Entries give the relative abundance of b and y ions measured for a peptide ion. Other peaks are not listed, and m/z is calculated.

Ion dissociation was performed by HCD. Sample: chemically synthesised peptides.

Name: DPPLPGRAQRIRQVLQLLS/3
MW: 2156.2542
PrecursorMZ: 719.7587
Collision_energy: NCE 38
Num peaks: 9
106.050 156 y1
213.087 166 b2
219.134 365 y2
310.140 122 b3
712.938 114 y12++
800.488 127 y7
868.026 348 y15++
924.568 208 y16++
973.095 999 y17++

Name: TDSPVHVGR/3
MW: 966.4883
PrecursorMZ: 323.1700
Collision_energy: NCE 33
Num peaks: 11
175.119 435 y1
217.082 88 b2
232.140 274 y2
234.638 464 y4++
284.172 115 y5++
331.209 540 y3
332.698 163 y6++
376.214 49 y7++
468.268 999 y4
567.336 415 y5
664.389 207 y6

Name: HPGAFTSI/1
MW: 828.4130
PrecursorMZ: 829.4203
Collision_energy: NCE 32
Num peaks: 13
132.102 4 y1
219.134 47 y2
235.119 999 b2
292.140 49 b3
320.182 35 y3
363.178 85 b4
467.250 21 y4
510.246 68 b5
538.287 8 y5
595.309 11 y6
611.294 35 b6
692.361 361 y7
698.326 171 b7

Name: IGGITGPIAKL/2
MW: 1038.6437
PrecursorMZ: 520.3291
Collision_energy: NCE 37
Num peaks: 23
132.102 33 y1
171.113 598 b2
228.134 999 b3
260.197 484 y2
271.189 50 y5++
299.700 12 y6++
331.234 430 y3
341.218 404 b4
350.224 17 y7++
442.266 22 b5
444.318 34 y4
454.782 11 b10++
499.287 29 b6
541.371 339 y5
596.340 110 b7
598.392 466 y6
699.440 816 y7
709.424 19 b8
780.461 15 b9
812.524 55 y8
869.545 235 y9
908.556 65 b10
926.567 915 y10

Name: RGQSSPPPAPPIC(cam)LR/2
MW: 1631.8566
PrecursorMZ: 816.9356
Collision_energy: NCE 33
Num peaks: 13
175.119 915 y1
429.220 212 b4
488.254 355 b10++
516.253 528 b5
559.313 139 y10++
755.423 310 y6
878.448 999 b9
1020.566 170 y9
1117.619 619 y10
1204.651 171 y11
1291.683 172 y12
1458.752 191 b14
1476.763 228 y14

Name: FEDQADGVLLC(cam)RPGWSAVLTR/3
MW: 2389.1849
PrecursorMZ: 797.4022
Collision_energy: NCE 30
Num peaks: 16
175.119 193 y1
277.118 413 b2
392.145 172 b3
520.204 69 b4
571.825 94 y10++
591.241 52 b5
651.840 200 y11++
708.382 296 y12++
764.924 580 y13++
814.459 148 y14++
842.969 999 y15++
900.483 785 y16++
936.001 750 y17++
1000.031 315 y18++
1057.544 748 y19++
1122.066 78 y20++

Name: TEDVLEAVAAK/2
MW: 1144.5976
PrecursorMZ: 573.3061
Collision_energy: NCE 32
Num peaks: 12
147.113 663 y1
218.150 215 y2
231.098 747 b2
289.187 276 y3
346.124 892 b3
388.255 188 y4
459.293 204 y5
588.335 549 y6
701.419 825 y7
800.488 250 y8
915.515 999 y9
1044.557 73 y10

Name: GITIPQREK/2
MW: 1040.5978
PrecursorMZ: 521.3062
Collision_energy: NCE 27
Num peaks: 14
147.113 12 y1
171.113 84 b2
272.160 324 b3
329.188 130 y5++
385.245 30 b4
385.730 65 y6++
432.257 12 y3
436.253 174 y7++
492.795 10 y8++
560.315 14 y4
657.368 999 y5
770.452 77 y6
871.500 168 y7
895.500 18 b8

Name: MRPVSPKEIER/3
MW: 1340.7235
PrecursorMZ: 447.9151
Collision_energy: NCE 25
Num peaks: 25
175.119 186 y1
242.639 8 b4++
286.155 95 b5++
288.149 122 b2
304.162 76 y2
334.681 39 b6++
337.695 39 y5++
386.222 590 y6++
398.729 92 b7++
417.246 334 y3
429.738 119 y7++
463.250 214 b8++
484.270 211 b4
519.792 44 b9++
527.798 256 y9++
546.288 999 y4
571.302 996 b5
584.313 76 b10++
605.849 23 y10++
668.355 14 b6
674.383 243 y5
771.436 132 y6
796.450 77 b7
858.468 24 y7
925.492 9 b8

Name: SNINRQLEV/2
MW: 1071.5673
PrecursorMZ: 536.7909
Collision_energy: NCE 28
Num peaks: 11
118.086 366 y1
202.082 998 b2
247.129 121 y2
315.166 161 b3
357.188 225 b6++
644.373 155 y5
713.369 596 b6
758.416 853 y6
826.453 999 b7
871.500 473 y7
955.496 628 b8